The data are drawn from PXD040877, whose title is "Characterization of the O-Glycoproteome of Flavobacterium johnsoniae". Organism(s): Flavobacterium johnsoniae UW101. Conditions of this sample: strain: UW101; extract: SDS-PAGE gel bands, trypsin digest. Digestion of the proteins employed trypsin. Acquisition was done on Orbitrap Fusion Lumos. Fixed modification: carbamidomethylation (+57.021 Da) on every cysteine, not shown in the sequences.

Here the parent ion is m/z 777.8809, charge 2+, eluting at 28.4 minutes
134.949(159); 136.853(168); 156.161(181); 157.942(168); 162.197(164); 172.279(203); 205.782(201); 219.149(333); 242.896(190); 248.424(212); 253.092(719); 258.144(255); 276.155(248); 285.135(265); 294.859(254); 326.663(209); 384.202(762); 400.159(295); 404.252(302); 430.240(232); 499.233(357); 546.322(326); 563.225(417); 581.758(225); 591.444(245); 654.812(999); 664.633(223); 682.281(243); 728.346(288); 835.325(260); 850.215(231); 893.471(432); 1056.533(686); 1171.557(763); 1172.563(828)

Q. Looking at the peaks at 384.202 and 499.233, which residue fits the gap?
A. The peaks are 115.031 apart, matching aspartate (D) with residue mass 115.027.

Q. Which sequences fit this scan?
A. VFHDYFAEAAKEK, 0.99

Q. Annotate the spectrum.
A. 276.155 is y2 +EK | 404.252 is y3 +K | 546.322 is y5 +AA | 893.471 is y8 +FAE | 1056.533 is y9 +Y | 1171.557 is y10 +D | 654.812 is y11^2 +H | 728.346 is y12^2 +F | 384.202 is b3 +VFH | 499.233 is b4 +D | 258.144 is y2-H2O | 219.149 is a2 | 253.092 is HD internal | 285.135 is FH internal | 400.159 is FHD internal | 563.225 is FHDY internal | 1172.563 is y10 iso1

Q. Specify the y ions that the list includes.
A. y2, y3, y5, y8, y9, y10, y11 and y12.

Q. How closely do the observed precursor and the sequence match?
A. The theoretical value, m/z 777.8830, yields a relative error of -2.7 ppm.

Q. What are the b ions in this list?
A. b3 and b4.